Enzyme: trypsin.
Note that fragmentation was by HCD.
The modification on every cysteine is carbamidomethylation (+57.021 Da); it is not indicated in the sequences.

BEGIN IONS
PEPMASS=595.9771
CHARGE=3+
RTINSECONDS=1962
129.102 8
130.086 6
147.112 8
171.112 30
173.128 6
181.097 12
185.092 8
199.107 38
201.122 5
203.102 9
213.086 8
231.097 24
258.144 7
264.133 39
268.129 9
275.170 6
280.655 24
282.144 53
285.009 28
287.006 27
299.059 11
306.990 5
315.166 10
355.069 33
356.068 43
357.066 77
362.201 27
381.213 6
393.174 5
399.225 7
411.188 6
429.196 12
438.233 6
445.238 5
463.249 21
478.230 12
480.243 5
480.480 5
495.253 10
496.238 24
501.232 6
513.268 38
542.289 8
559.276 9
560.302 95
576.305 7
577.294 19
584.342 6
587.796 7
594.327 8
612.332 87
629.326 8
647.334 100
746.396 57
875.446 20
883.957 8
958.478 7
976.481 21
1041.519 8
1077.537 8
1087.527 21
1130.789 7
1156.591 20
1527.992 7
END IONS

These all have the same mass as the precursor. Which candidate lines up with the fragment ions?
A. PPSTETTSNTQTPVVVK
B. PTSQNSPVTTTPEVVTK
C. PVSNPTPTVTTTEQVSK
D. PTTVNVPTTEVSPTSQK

The answer is D. The b and y ion matches total 3 for A, 2 for B, 2 for C and 16 for D.

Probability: 0.99
Identified fragments: y6 = 647.334, y5 = 560.302, b6 = 612.332, y7 = 746.396, b3-18 = 282.144, b2 = 199.107, b5 = 513.268, a2 = 171.112, y3 = 362.201, b5-17 = 496.238, y5^2 = 280.655, int TE = 231.097, y9 = 976.481, y4 = 463.249, y8 = 875.446, y11-18 = 1156.591, int PTTE = 429.196, b2-18 = 181.097, y6-18^2 = 315.166, b5-18 = 495.253, int TT = 203.102, int TE-18 = 213.086, y6-18 = 629.326, y1-18 = 129.102, y10 = 1077.537, y1 = 147.112, b6-18 = 594.327, y5-18 = 542.289, int SP = 185.092, y11^2 = 587.796, b4 = 399.225, y2-17 = 258.144, y9-18 = 958.478, y1-17 = 130.086, b4-18 = 381.213, a6 = 584.342, y2 = 275.170, int TV-28 = 173.128, y9-17^2 = 480.243, int TV = 201.122, y4-18 = 445.238